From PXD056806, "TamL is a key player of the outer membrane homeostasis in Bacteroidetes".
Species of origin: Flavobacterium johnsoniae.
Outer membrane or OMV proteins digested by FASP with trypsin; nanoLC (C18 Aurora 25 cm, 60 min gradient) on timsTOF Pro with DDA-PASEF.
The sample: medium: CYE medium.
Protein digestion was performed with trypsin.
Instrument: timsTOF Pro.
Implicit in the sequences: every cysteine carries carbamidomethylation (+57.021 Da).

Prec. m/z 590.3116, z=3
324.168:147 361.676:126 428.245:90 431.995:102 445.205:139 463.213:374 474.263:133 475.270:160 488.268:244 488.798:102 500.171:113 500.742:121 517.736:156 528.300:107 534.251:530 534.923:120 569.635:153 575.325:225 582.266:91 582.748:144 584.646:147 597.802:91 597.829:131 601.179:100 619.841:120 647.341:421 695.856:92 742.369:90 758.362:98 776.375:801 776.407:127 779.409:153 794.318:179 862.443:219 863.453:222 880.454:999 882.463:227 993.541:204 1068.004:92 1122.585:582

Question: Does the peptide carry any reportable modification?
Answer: No, nothing to report.

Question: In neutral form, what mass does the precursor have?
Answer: From (m/z − 1.00728) × 3 we get 1767.913 Da.

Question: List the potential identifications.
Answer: KGLEFFGTIELASGGDK
Probability: 99%
Not ruled out: none

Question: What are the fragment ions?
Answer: 463.213 is y5, 534.251 is y6, 647.341 is y7, 324.168 is y7++, 776.375 is y8, 597.802 is y12++, 428.245 is b4, 575.325 is b5, 779.409 is b7, 880.454 is b8, 993.541 is b9, 1122.585 is b10, 445.205 is y5-H2O, 758.362 is y8-H2O, 862.443 is b8-H2O, 488.268 is b9-H2O++, 863.453 is b8-H2O isotope